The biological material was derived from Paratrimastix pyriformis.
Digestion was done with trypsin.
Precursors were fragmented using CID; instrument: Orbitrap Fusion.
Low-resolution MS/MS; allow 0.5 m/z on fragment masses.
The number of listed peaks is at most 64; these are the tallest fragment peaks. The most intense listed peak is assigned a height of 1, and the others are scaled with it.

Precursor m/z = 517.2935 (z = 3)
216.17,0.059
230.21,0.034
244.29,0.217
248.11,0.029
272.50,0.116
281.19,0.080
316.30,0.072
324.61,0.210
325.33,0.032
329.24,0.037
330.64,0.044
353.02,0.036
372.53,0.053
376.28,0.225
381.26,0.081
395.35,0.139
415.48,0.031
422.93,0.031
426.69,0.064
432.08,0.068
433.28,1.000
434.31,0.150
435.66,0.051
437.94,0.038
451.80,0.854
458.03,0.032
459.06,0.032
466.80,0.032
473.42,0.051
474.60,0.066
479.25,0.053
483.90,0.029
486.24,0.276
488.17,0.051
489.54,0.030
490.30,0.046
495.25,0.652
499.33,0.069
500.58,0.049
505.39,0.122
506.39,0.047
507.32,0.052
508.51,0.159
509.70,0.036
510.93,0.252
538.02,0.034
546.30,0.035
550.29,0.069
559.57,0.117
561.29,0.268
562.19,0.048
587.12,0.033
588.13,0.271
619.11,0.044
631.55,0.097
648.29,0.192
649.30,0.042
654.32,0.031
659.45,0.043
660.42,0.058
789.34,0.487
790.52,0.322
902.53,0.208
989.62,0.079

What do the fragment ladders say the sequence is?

Precursor m/z 517.2935 at 3+ works out to 1548.859 Da neutral mass.

The y-ion series, read from the C-terminus, with a start of 19.018 (water plus a proton):
y1 376.28: +357.26 = K(+229.16)
y2 433.28: +57.00 = G
y4 648.29: +215.01 = a mass that would fit N + T, or Q + S
Whole peptide (MH+) minus the last y ion: 901.58 = a gap that this step does not resolve

b-ion ladder, read starting at the N-terminus, from a single proton (1.007):
b? 660.42: +659.41 = a gap that this step does not resolve
b? 789.34: +128.92 = E
b? 902.53: +113.19 = L/I
b? 989.62: +87.09 = S
(MH+ - H2O) less the final b ion: 542.24 = a gap that this step does not resolve

Joining the ladders at b 989.62 and y 433.28: 127.97 = Q

Together the steps give [659.41]ELSQGK(tmt), with each open stretch written as its mass. I and L are not distinguished.

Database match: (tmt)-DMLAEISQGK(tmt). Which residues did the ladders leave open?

- (tmt)-DMLA: calculated 659.352, observed 659.41
Total: 1548.859 Da calculated, 1548.859 Da from the precursor.

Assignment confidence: very strong
Fragment assignments: 324.61 = y4 2+, 376.28 = y1, 381.26 = y5 2+, 395.35 = b5 2+, 433.28 = y2, 434.31 = y2 isotope, 451.80 = b6 2+, 486.24 = b7-H2O 2+, 495.25 = b7 2+, 538.02 = y8 2+, 559.57 = b8 2+, 561.29 = y3 or a3, 588.13 = b9 2+, 648.29 = y4, 649.30 = y4 isotope, 660.42 = b4, 789.34 = b5, 790.52 = b5 isotope, 902.53 = b6, 989.62 = b7